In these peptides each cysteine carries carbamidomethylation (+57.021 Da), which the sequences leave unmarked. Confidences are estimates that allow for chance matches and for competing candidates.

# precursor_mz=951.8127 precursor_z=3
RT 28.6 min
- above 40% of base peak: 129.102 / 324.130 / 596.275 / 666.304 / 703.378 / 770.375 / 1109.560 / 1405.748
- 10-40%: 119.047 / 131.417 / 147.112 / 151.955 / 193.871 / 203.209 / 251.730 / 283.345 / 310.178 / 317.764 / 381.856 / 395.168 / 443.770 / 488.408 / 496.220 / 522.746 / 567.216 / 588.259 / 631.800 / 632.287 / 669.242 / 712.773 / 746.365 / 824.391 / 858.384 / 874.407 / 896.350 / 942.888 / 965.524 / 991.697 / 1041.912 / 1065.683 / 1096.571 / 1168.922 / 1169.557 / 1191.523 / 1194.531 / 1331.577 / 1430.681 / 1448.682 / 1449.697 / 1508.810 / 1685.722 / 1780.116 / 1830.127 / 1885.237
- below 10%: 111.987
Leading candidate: DAHATHLQSTEASVPAKSGPVVQTMYK 90%
Precursor mass error: +1.3 ppm | Intensity explained: 53% | Neutral mass: 2852.416 Da
Peaks accounted for: 1405.748 y13 | 703.378 y13++ | 666.304 b13-H2O++ | 1109.560 y10 | 324.130 b3 | 596.275 b11++ | 129.102 y1-H2O | 1430.681 b14-H2O | 1331.577 b13-H2O | 310.178 y2 | 965.524 y8 | 631.800 b12++ | 1191.523 b11 | 874.407 b8 | 1449.697 b14 iso1 | 746.365 b7 | 496.220 b5 | 147.112 y1 | 1448.682 b14 | 522.746 b10-H2O++ | 395.168 b4

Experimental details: Conditions of this sample: run type: standard. Fragmented by HCD. Source: synthetic peptides.